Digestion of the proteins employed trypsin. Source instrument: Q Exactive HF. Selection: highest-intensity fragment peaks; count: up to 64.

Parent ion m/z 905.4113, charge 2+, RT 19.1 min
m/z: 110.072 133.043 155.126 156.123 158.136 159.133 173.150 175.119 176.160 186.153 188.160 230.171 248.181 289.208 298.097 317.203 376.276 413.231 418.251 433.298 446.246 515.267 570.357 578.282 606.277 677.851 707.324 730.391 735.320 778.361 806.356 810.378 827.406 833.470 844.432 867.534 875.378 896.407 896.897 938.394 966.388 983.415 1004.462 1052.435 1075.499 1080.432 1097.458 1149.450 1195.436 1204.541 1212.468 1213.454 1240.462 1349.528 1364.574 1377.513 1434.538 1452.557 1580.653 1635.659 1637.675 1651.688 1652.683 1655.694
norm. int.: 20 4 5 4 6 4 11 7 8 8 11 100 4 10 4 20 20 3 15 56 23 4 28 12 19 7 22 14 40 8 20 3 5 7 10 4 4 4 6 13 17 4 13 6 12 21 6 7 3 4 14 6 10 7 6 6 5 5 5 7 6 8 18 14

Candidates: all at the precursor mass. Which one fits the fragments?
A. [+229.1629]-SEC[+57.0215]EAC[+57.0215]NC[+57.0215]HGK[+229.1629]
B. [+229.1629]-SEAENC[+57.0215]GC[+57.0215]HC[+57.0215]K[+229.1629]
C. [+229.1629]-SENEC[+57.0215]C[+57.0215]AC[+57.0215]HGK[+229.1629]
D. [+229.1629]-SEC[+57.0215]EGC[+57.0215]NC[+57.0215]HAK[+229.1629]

The answer is A, [+229.1629]-SEC[+57.0215]EAC[+57.0215]NC[+57.0215]HGK[+229.1629]. Ion matches (b and y): 19 for A, 5 for B, 11 for C and 9 for D.

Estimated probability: 0.99
Explained peaks:
m/z 376.276: y1
m/z 433.298: y2
m/z 570.357: y3
m/z 730.391: y4
m/z 844.432: y5
m/z 1004.462: y6
m/z 1075.499: y7
m/z 1204.541: y8
m/z 1364.574: y9
m/z 317.203: b1
m/z 446.246: b2
m/z 606.277: b3
m/z 735.320: b4
m/z 806.356: b5
m/z 966.388: b6
m/z 1080.432: b7
m/z 1240.462: b8
m/z 1377.513: b9
m/z 1434.538: b10
m/z 827.406: y5-NH3
m/z 289.208: a1
m/z 418.251: a2
m/z 578.282: a3
m/z 707.324: a4
m/z 778.361: a5
m/z 938.394: a6
m/z 1052.435: a7
m/z 1212.468: a8
m/z 1349.528: a9
m/z 896.407: precursor-H2O++
m/z 896.897: precursor-NH3++
m/z 298.097: int C[+57.0215]H
m/z 110.072: imm H
m/z 133.043: imm C(cam)
m/z 230.171: tag ion